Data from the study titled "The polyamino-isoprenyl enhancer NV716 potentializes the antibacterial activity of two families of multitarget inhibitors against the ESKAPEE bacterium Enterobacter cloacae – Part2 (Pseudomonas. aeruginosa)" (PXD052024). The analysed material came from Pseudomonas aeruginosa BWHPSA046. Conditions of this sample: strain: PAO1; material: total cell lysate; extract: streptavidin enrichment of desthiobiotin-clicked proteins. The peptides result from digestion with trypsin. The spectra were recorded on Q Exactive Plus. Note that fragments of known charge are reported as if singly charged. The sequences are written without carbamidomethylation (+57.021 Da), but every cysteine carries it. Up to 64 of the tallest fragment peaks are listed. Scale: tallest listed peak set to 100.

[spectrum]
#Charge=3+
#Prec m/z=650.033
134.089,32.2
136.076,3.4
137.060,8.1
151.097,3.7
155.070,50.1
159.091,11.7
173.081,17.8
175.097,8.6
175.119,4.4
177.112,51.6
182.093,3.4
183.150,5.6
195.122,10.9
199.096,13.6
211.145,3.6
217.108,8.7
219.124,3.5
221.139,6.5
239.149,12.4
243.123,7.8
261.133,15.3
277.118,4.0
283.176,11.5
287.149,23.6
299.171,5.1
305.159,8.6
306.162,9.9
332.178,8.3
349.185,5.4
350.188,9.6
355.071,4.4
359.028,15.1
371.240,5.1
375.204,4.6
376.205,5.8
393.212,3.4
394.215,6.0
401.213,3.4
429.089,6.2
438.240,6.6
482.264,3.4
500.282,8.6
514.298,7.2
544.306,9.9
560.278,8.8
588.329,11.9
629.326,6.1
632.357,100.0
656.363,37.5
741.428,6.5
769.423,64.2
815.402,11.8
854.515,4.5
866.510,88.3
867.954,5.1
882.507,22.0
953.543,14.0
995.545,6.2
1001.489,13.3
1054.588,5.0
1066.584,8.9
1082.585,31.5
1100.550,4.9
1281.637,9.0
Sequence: REELAGILAEPLGVEPVR, 0.90
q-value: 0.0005; Observed mass: 1947.077 Da
Peak assignments: 175.12 = y1, 199.10 = b3-H2O++, 371.24 = y3, 376.21 = b7-H2O++, 482.26 = y4-H2O, 500.28 = y4, 656.36 = y6, 741.43 = a7, 769.42 = b7, 854.52 = a8, 866.51 = y8, 882.51 = b8, 953.54 = b9, 995.55 = y9, 1054.59 = a10, 1066.58 = y10, 1082.59 = b10